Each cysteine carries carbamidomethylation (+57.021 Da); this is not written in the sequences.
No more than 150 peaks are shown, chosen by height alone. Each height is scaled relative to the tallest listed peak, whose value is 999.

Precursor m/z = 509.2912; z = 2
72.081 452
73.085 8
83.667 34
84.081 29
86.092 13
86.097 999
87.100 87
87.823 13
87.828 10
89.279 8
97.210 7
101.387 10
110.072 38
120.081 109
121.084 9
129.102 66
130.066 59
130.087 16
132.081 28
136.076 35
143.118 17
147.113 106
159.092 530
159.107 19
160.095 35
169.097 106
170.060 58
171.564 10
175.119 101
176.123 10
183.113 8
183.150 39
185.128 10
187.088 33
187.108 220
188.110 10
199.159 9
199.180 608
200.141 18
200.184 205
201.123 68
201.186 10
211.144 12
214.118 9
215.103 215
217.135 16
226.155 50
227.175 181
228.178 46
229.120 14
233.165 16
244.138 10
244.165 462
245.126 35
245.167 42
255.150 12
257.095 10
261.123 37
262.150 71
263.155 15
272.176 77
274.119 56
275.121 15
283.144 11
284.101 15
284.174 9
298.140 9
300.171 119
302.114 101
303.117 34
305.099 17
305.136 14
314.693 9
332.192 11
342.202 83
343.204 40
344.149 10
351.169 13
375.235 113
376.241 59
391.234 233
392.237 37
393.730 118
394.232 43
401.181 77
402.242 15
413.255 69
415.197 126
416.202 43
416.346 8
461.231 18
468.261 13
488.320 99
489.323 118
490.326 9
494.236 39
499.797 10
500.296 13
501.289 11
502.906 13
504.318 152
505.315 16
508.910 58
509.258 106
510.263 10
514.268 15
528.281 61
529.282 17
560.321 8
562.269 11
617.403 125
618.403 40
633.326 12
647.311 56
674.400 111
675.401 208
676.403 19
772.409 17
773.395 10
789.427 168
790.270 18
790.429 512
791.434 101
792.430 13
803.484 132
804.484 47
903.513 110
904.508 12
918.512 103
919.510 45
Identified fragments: 86.10: immonium L/I, 199.18: int(LI-CO), 159.09: immonium W, 244.17: y2+, 72.08: immonium V, 391.23: y3+, 187.11: a2+, 215.10: b2+, 200.18: int(LI-CO) isotope, 227.18: int(LI), 504.32: y4+, 803.48: y6+, 415.20: int(DWL), 617.40: y5+, 300.17: int(WL), 393.73: y6-NH3++, 120.08: immonium F, 147.11: y1+, 918.51: y7+, 302.11: int(DW), 87.10: immonium L/I isotope, 272.18: int(WL-CO), 401.18: b3+, 413.26: int(WLI), 129.10: y1-H2O+, 528.28: int(DWLI), 274.12: int(DW-CO), 226.16: y2-H2O+, 804.48: y6+ isotope, 228.18: int(LI) isotope, 919.51: y7+ isotope, 394.23: y6-NH3++ isotope, 416.20: int(DWL) isotope, 245.17: y2+ isotope, 618.40: y5+ isotope, 392.24: y3+ isotope, 160.10: immonium W isotope, 303.12: int(DW) isotope, 84.08: immonium K-NH3, 529.28: int(DWLI) isotope, 130.09: y1-NH3+, 402.24: y6++, 275.12: int(DW-CO) isotope, 514.27: b4+, 188.11: a2+ isotope, 201.19: int(LI-CO) 2nd isotope, 121.08: immonium F isotope, 73.09: immonium V isotope, 560.32: int(WLIF)
Best hit: VDWLIFPK
Match confidence: near certain
Mods: none
Elemental formula: C52H76N10O11
Calculated mass: 1016.5695 Da
Precursor mass error: -1.6 ppm
Explained intensity: 66%

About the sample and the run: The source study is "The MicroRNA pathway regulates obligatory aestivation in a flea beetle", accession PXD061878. The sample was taken from Psylliodes chrysocephalus. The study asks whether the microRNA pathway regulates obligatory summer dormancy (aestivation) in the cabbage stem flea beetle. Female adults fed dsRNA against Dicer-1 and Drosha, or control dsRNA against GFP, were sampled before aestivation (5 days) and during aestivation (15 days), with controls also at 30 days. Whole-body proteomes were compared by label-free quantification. Sample conditions: material: whole body, adult females (pool of 4). The digestion used trypsin. Note that the data were acquired on Q Exactive with HCD fragmentation.